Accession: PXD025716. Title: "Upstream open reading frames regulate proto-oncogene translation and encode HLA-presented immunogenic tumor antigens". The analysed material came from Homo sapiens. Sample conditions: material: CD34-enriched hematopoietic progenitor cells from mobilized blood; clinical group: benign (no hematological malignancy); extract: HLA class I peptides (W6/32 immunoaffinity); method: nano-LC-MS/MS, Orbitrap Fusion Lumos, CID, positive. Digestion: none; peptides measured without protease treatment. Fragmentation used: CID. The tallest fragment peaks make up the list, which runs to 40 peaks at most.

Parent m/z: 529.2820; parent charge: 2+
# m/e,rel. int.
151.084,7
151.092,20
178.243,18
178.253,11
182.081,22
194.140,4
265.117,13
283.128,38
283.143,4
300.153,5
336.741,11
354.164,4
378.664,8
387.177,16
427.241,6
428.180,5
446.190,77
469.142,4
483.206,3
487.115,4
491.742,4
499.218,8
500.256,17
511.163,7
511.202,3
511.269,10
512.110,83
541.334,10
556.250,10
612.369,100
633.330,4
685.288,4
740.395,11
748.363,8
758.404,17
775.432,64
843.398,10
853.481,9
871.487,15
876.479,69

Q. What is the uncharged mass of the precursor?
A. Taking the proton mass 1.00728 off the m/z and then multiplying by 2 gives 1056.549 Da.

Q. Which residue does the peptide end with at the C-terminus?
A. Tyrosine, i.e. Y.

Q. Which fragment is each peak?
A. y1 +Y 182.081 | y2 +T 283.128 | y3 +Y 446.190 | y6 +KIA 758.404 | y7 +I 871.487 | b3 +GEI 300.153 | b5 +KI 541.334 | b6 +A 612.369 | b7 +Y 775.432 | b8 +T 876.479 | y2-H2O 265.117 | y3-H2O 428.180 | y4-H2O 499.218 | y6-H2O 740.395 | y7-H2O 853.481 | y7-H2O^2+ 427.241

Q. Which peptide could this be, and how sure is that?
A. GEIKIAYTY
Assignment confidence: 0.99

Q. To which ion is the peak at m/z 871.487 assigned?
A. m/z 871.487, ion y7, the last 7 residues (IKIAYTY), charge 1+.

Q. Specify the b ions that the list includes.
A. b3, b5, b6, b7 and b8.

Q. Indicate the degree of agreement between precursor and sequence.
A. The mass error is +0.3 ppm, as the calculated m/z is 529.2819.